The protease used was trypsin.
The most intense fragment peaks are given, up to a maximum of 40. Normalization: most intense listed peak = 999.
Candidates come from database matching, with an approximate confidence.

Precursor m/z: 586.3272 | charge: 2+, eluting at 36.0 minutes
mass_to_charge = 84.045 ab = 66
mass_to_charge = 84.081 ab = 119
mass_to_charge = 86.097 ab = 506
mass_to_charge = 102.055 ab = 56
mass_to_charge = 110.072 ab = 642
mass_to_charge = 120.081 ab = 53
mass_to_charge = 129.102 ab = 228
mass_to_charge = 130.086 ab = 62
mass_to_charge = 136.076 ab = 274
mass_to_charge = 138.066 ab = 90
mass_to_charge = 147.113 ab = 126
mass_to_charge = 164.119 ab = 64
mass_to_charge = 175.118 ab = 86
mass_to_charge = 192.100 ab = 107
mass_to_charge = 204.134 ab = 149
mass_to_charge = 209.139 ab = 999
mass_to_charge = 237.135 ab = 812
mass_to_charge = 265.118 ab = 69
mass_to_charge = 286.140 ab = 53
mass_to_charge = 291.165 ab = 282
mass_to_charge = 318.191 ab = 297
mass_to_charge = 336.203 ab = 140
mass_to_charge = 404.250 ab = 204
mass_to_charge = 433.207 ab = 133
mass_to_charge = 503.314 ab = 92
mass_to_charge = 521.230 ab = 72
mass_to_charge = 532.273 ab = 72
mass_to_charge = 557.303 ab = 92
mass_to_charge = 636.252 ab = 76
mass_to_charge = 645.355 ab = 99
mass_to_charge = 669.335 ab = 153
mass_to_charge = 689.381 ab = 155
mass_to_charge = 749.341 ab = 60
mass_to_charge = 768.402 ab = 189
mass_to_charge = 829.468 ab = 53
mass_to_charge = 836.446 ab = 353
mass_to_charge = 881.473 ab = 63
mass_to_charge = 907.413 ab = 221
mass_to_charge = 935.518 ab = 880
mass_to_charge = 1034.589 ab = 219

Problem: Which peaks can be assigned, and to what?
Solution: immonium E-H2O = 84.045, immonium K-NH3 = 84.081, immonium L/I = 86.097, immonium E = 102.055, immonium H = 110.072, immonium F = 120.081, y1-H2O = 129.102, y1-NH3 = 130.086, y1 = 147.113, y2 = 204.134, a2 = 209.139, b2 = 237.135, internal-GEV = 286.140, y3 = 291.165, b3-H2O = 318.191, b3 = 336.203, y4 = 404.250, internal-VFGE = 433.207, y5 = 503.314, b6 = 669.335, y7 = 689.381, b7 = 768.402, y8 = 836.446, y9 = 935.518, y10 = 1034.589

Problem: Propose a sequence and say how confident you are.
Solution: HVVFGEVLSGK
ID confidence: near certain

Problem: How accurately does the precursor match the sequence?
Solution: The calculated value is m/z 586.3271, and the resulting error is +0.1 ppm.

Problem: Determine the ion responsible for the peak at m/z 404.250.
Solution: The signal at m/z 404.250 is annotated y4: the last 4 residues (LSGK), charge 1+.

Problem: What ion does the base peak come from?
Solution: m/z 209.139 = a2; the first 2 residues (HV), charge 1+, minus CO.